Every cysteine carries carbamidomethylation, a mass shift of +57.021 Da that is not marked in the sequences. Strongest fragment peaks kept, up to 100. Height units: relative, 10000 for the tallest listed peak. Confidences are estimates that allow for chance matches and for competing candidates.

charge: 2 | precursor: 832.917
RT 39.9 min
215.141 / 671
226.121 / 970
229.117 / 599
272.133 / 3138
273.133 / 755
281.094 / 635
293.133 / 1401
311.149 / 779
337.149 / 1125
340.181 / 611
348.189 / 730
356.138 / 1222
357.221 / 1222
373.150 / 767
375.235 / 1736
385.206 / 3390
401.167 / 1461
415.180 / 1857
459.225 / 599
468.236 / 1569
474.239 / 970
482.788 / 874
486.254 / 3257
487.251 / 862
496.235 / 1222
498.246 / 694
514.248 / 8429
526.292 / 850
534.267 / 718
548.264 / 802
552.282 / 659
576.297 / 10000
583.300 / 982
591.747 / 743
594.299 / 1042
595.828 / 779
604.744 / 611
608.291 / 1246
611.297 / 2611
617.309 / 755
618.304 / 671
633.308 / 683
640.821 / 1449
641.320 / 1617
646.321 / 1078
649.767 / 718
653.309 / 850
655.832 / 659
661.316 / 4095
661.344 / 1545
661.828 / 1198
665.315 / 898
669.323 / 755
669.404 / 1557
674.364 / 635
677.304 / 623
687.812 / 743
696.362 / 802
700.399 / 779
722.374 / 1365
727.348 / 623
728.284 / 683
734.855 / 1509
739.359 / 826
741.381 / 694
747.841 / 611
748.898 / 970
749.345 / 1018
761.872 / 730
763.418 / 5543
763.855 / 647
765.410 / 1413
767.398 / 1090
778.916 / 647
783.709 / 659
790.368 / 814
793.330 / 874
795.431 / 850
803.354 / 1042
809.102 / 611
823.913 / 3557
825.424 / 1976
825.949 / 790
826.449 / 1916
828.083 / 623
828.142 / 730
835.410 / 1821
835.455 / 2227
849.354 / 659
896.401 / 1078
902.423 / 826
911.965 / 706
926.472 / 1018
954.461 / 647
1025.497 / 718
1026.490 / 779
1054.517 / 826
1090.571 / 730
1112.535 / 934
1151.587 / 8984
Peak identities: 763.42 is y6, 926.47 is y7, 1151.59 is y9, 576.30 is y9++, 640.82 is y10++, 385.21 is b4, 514.25 is b5, 611.30 is b6, 739.36 is b7, 902.42 is b8, 496.24 is b5-H2O, 486.25 is a5, 823.91 is precursor-H2O++, 617.31 is internal-PCFIV, 793.33 is internal-PQYPCF, 641.32 is y10++ M+1
Candidates, best first:
1. GVDLEPQYPCFIVK [90%]
PTMs: only the fixed ones; Theoretical neutral mass: 1663.8280 Da; Cleavages seen: 5 of 13; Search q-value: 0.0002; Measured neutral mass: 1663.819 Da

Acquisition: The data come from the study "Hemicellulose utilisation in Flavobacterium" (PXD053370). The sample derives from Flavobacterium sp. F52. Conditions of this sample: material: whole cells; medium: minimal A medium with glucose. Protease for the digest: trypsin. Instrument of acquisition: Orbitrap Fusion.